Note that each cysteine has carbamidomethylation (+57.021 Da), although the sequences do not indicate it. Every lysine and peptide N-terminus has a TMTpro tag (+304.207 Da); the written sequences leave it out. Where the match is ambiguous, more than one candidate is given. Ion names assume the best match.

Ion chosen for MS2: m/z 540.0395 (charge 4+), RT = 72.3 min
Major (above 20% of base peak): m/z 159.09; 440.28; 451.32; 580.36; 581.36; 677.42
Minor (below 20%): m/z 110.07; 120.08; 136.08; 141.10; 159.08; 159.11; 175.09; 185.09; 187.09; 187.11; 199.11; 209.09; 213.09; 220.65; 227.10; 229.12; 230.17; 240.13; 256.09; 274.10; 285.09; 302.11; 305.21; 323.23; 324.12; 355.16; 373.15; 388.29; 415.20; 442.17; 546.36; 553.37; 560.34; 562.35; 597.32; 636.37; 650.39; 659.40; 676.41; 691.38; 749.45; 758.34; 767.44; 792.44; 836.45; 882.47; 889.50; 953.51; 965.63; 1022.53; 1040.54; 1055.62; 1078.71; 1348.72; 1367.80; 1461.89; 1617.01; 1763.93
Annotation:
451.32,y(1)
580.36,y(2)
677.42,y(3)
792.44,y(4)
889.50,y(5)
581.36,b(2)
767.44,b(3)
882.47,b(4)
953.51,b(5)
1040.54,b(6)
562.35,y(2)-H2O
659.40,y(3)-H2O
1022.53,b(6)-H2O
440.28,a(1)
553.37,a(2)
159.08,AS internal
159.11,SV-CO internal
185.09,PD-CO internal
187.11,SV internal
199.11,EP-CO internal
209.09,EP-H2O internal
213.09,PD internal
227.10,EP internal
229.12,VE internal
256.09,DAS-H2O internal
274.10,DAS internal
302.11,WD internal
373.15,WDA internal
415.20,LWD internal
136.08,imm Y
159.09,imm W
305.21,intact tag
Sequence: YLWDASVEPDPEK
ID confidence: 99%
Mods: only the fixed ones; Elemental formula: C87[13C]14H151N17[15N]4O30; Backbone bonds with an ion: 10 of 12; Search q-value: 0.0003; Protein's organism: Rattus norvegicus; Measured neutral mass: 2156.129 Da; Order taken from the database: Y1-L2, V7-E8

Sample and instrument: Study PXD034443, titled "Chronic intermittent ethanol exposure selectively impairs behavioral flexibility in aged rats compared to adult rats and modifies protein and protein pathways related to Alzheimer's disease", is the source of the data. The sample analysed here came from Rattus norvegicus. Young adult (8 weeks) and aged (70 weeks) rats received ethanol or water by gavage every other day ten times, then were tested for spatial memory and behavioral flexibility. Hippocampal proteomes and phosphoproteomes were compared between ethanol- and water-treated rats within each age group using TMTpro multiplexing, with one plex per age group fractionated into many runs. Cleaved with trypsin. Spectra from Q Exactive HF.